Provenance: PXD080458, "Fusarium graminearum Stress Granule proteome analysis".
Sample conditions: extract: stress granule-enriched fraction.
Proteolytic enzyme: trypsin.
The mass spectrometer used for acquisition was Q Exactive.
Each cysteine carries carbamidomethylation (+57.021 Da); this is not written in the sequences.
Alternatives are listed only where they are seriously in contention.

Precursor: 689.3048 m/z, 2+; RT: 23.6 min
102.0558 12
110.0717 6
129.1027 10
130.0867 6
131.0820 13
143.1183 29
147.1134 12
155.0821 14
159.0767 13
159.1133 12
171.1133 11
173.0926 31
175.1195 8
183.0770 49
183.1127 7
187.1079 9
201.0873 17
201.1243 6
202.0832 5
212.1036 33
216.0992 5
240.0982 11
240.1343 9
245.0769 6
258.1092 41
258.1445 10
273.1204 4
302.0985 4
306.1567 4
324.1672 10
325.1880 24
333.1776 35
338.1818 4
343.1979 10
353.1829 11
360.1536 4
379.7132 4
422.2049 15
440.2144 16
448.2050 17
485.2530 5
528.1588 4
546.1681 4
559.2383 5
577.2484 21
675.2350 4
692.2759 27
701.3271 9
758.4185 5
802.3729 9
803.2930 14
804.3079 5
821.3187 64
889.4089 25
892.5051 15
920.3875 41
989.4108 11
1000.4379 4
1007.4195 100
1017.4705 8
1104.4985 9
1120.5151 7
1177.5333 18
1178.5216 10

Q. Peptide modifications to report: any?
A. No modification to report.

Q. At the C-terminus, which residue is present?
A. Lysine, K.

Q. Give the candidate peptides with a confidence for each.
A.
- EAGLSVEDEDGEK, very high

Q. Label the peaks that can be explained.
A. a1 at 102.0558 | y1-H2O at 129.1027 | y1-NH3 at 130.0867 | internal GL-CO at 143.1183 | y1 at 147.1134 | internal SV-CO at 159.1133 | internal GL at 171.1133 | a2 at 173.0926 | b2-H2O at 183.0770 | internal LS-H2O at 183.1127 | internal SV at 187.1079 | b2 at 201.0873 | internal LS at 201.1243 | b3-H2O at 240.0982 | internal ED at 245.0769 | b3 at 258.1092 | y2-H2O at 258.1445 | internal EDG at 302.0985 | y3 at 333.1776 | b4-H2O at 353.1829 | b5-H2O at 440.2144 | y4 at 448.2050 | y5-H2O at 559.2383 | y5 at 577.2484 | y6 at 692.2759 | y7 at 821.3187 | y8 at 920.3875 | y9-H2O at 989.4108 | y9 at 1007.4195 | y11 at 1177.5333

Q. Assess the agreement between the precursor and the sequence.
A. Since the calculated m/z is 689.3044, the error works out to +0.5 ppm.

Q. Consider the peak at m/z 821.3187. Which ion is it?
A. m/z 821.3187 is due to y7, that is, the last 7 residues (EDEDGEK), charge 1+.